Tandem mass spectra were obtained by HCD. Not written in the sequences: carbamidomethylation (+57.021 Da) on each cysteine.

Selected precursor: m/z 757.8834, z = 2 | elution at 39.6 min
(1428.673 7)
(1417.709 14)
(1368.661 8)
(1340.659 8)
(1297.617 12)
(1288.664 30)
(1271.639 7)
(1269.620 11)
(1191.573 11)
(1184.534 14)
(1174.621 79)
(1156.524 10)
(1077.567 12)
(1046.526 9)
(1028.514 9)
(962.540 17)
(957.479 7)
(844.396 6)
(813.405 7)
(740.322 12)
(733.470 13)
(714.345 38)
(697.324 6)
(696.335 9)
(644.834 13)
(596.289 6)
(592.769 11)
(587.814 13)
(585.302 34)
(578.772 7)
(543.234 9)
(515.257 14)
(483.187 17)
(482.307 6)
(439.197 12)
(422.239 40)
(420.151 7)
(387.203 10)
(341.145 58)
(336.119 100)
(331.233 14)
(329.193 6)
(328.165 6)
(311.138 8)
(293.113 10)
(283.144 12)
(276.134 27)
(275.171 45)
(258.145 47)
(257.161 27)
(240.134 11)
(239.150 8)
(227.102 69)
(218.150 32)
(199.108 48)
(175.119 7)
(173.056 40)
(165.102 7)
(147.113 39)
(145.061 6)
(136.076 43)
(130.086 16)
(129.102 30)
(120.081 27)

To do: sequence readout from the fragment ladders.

The neutral mass is 1513.752 Da for the 2+ precursor at m/z 757.8834.

y ladder, starting at 19.018 for water plus a proton, read from the C-terminus:
y1 147.113: +128.095 = K
y2 218.150: +71.037 = A
y3 331.233: +113.083 = L/I
y ion 733.470: +402.237 = a gap, not read here
y ion 962.540: +229.070 = a gap consistent with D + N
y ion 1077.567: +115.027 = D
y ion 1174.621: +97.054 = P
y ion 1288.664: +114.043 = N
y ion 1417.709: +129.045 = E
MH+ minus the last y ion: 97.05 = P

Reading the b ions from the N-terminus, with a proton (1.007) as the start:
b2 227.102: +226.095 = a gap consistent with E + P
b3 341.145: +114.043 = N
b ion 1184.534: +843.389 = a gap, not read here
b ion 1297.617: +113.083 = L/I
b ion 1368.661: +71.044 = A
Going from the last b ion to the whole peptide (MH+ minus water): 128.09 = K

Reading, N- to C-terminus: PENPD<229.070><402.237>LAK (unresolved stretches are given as masses). L stands for leucine or isoleucine, which have the same mass.

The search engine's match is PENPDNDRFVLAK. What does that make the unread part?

ND accounts for the 229.070 gap (calc. 229.070).
RFV accounts for the 402.237 gap (calc. 402.238).
Calculated mass 1513.753 Da; observed 1513.752 Da.

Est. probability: 0.99
Ion assignments: 1174.621 (y(10)), 227.102 (b(2)), 341.145 (b(3)), 199.108 (a(2)), 147.113 (y(1)), 218.150 (y(2)), 1288.664 (y(11)), 129.102 (y(1)-H2O), 120.081 (immonium F), 962.540 (y(8)), 130.086 (y(1)-NH3), 1184.534 (b(10)), 331.233 (y(3)), 1417.709 (y(12)), 644.834 (y(11)^2+), 587.814 (y(10)^2+), 733.470 (y(6)), 1297.617 (b(11)), 1077.567 (y(9)), 1269.620 (a(11)), 592.769 (b(10)^2+), 543.234 (b(9)^2+), 1368.661 (b(12)), 1340.659 (a(12)), 1271.639 (y(11)-NH3)